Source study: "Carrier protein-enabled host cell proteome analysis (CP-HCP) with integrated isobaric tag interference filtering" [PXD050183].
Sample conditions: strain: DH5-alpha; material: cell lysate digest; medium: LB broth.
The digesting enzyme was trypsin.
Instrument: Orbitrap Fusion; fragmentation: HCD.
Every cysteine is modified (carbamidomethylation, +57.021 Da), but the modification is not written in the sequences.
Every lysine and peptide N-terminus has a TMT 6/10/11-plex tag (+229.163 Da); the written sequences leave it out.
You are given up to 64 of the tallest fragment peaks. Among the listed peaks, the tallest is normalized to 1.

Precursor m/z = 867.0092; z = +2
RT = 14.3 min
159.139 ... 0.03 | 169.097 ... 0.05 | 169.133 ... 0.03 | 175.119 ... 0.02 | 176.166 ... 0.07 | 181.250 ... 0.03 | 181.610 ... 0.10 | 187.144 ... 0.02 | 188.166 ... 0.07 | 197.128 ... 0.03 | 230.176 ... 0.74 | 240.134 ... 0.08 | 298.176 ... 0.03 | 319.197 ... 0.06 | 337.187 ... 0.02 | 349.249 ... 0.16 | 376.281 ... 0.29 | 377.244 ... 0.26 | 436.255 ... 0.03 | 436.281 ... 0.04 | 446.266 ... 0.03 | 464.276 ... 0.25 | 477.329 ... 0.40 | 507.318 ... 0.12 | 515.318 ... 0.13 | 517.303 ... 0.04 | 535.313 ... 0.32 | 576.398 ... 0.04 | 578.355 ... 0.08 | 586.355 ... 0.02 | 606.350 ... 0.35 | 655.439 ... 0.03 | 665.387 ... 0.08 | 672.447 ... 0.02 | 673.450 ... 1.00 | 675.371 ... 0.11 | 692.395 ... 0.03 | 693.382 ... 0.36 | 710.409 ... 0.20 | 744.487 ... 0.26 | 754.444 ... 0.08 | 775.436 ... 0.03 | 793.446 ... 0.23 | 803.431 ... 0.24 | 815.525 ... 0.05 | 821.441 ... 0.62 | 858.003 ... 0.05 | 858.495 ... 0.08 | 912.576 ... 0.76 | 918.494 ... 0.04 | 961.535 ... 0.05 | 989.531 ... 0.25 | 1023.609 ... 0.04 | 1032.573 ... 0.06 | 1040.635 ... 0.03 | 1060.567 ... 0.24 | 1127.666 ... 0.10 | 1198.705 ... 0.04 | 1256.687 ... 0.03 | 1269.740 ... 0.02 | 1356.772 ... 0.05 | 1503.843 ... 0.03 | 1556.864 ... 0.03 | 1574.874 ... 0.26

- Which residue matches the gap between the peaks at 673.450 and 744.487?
  They sit 71.037 apart, and that matches alanine (A) (residue mass 71.037).

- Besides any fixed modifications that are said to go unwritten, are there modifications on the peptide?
  No reportable modification.

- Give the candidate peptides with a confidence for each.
  FSAASQPAAPVTK
Conf.: high

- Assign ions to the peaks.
  169.097: internal PA, 169.133: internal PV-CO, 197.128: internal PV, 240.134: internal PAA, 298.176: internal PVT, 337.187: internal PAAP, 349.249: a1, 376.281: y1, 377.244: b1, 436.255: internal PAAPV, 436.281: a2, 446.266: b2-H2O, 464.276: b2, 477.329: y2, 507.318: a3, 517.303: b3-H2O, 535.313: b3, 576.398: y3, 578.355: a4, 606.350: b4, 655.439: y4-H2O, 665.387: a5, 673.450: y4, 675.371: b5-H2O, 693.382: b5, 744.487: y5, 793.446: a6, 803.431: b6-H2O, 815.525: y6, 821.441: b6, 858.003: parent-H2O 2+, 858.495: parent-NH3 2+, 912.576: y7, 918.494: b7, 961.535: a8, 989.531: b8, 1023.609: y8-NH3, 1032.573: a9, 1040.635: y8, 1060.567: b9, 1127.666: y9, 1198.705: y10, 1256.687: b11, 1269.740: y11, 1356.772: y12

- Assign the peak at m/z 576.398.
  The peak at m/z 576.398 is assigned to y3, which represents the last 3 residues (VTK), charge 1+.